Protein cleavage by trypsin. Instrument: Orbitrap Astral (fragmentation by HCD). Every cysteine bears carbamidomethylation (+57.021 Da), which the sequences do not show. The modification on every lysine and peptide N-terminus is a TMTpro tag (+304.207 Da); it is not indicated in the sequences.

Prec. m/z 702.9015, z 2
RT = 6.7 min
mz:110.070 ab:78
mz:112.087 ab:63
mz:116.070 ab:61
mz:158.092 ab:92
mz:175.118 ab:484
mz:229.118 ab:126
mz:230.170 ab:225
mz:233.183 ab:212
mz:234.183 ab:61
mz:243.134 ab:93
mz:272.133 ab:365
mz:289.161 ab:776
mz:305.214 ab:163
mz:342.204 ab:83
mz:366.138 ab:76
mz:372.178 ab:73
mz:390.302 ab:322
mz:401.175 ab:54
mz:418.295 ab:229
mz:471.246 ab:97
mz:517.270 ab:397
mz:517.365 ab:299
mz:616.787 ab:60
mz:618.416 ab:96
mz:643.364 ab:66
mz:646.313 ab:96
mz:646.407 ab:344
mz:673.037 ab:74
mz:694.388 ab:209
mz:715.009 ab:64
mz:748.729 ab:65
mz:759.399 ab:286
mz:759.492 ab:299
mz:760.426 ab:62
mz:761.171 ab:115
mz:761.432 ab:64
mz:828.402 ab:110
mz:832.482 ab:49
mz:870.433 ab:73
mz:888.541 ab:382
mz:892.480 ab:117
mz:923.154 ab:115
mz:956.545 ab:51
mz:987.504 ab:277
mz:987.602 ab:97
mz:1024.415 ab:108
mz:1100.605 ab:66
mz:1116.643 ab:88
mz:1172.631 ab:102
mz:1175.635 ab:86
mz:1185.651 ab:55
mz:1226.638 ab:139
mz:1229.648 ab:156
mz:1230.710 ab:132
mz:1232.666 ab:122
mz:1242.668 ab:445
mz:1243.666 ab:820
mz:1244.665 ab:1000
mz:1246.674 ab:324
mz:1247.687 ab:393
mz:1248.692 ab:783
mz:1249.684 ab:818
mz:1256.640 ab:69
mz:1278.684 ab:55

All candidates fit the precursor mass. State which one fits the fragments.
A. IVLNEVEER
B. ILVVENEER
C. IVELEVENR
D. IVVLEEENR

IVELEVENR (C). In terms of matched b and y ions, the counts are 5 for A, 4 for B, 13 for C and 8 for D.

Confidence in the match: 99%
Peak identities:
| m/z | ion |
|---|---|
| 175.118 | y1+ |
| 289.161 | y2+ |
| 517.270 | y4+ |
| 646.313 | y5+ |
| 759.399 | y6+ |
| 987.504 | y8+ |
| 418.295 | b1+ |
| 517.365 | b2+ |
| 646.407 | b3+ |
| 759.492 | b4+ |
| 888.541 | b5+ |
| 987.602 | b6+ |
| 1116.643 | b7+ |
| 158.092 | y1-NH3+ |
| 272.133 | y2-NH3+ |
| 401.175 | y3-NH3+ |
| 870.433 | y7-H2O+ |
| 390.302 | a1+ |
| 618.416 | a3+ |
| 694.388 | p-NH3++ |
| 229.118 | VE internal |
| 243.134 | EL internal |
| 342.204 | VEL internal |
| 372.178 | ELE internal |
| 471.246 | VELE internal |
| 112.087 | imm. R-NH3 |
| 305.214 | intact tag |